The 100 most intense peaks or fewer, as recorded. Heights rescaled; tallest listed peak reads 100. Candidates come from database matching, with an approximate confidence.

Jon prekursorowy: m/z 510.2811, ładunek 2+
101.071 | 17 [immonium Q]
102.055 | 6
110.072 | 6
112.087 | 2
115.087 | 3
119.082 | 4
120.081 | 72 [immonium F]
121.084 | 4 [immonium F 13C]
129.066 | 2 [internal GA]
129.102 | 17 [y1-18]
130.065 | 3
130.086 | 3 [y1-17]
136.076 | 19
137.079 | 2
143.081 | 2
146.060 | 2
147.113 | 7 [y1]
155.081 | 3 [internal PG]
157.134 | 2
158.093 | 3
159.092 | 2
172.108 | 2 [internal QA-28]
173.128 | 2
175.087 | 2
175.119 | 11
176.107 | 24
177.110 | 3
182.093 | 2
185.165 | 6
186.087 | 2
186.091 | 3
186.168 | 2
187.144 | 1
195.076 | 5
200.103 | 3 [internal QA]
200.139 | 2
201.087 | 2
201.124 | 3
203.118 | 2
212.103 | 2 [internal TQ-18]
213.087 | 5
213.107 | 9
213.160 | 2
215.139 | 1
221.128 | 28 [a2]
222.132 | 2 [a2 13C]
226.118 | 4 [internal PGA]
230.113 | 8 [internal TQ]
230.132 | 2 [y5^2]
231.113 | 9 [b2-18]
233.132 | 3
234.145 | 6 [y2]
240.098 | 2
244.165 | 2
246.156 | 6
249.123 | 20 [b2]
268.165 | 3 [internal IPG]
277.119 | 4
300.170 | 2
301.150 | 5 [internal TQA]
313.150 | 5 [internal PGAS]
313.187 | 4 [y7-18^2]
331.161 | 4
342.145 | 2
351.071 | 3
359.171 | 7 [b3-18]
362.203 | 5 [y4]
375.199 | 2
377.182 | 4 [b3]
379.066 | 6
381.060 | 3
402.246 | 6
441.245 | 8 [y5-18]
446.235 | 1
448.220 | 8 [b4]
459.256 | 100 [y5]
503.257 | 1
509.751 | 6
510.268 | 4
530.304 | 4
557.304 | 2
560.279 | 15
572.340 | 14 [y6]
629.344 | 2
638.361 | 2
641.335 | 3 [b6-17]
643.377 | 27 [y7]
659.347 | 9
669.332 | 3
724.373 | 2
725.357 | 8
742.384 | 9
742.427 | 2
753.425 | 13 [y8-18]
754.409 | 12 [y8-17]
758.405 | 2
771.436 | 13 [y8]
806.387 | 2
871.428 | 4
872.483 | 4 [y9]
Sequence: FTQAIPGASK
Match confidence: very high, 99%
Could also be: none
Modifications: none
Formula: C46H74N12O14
Calculated monoisotopic mass: 1018.5447 Da
Precursor mass error: +2.8 ppm
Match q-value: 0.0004
Precursor neutral mass: 1018.548 Da

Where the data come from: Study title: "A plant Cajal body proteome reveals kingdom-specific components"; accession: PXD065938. The sample was obtained from Nicotiana benthamiana. Conditions of this sample: material: leaf; extract: streptavidin-enriched biotinylated proteins; treatment: biotin labelling; method: Q Exactive HF, top7; pooled peak list. Protein digestion was performed with trypsin. Processing: isotope clusters collapsed and converted to charge 1; other peaks left as measured.